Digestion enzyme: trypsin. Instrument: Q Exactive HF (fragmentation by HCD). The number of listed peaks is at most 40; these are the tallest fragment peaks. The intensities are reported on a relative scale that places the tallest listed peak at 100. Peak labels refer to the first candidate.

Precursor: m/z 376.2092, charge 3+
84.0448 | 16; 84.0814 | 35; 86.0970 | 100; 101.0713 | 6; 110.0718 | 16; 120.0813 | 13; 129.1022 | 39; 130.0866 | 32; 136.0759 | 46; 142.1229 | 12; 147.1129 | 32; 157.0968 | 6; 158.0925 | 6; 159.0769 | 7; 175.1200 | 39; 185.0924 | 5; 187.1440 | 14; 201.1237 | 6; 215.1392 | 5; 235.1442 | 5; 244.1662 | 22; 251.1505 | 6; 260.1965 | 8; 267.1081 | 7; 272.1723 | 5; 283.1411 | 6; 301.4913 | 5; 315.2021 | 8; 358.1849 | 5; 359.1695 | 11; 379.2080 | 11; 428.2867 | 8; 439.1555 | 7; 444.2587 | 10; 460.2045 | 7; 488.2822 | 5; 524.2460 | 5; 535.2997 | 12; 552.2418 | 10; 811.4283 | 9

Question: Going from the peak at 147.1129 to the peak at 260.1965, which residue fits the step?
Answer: The difference is 113.0836, which corresponds to leucine or isoleucine (L/I), residue mass 113.0841.

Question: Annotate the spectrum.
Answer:
m/z 86.0970: imm(L/I)
m/z 129.1022: y1-H2O
m/z 84.0814: imm(K-NH3)
m/z 147.1129: y1
m/z 130.0866: y1-NH3
m/z 110.0718: imm(H)
m/z 84.0448: imm(E-H2O)
m/z 187.1440: y3++
m/z 811.4283: y7
m/z 260.1965: y2
m/z 439.1555: int(GDEH)
m/z 215.1392: b2

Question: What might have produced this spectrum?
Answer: LTTGDEHIIK (prob. 0.99)

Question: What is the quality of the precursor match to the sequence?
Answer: The calculated m/z is 376.2083, so the error is +2.5 ppm.

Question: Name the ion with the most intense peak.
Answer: The signal at m/z 86.0970 corresponds to imm(L/I), namely the immonium ion of leucine or isoleucine.

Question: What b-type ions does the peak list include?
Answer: b2.

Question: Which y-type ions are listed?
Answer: y1, y2, y3 and y7.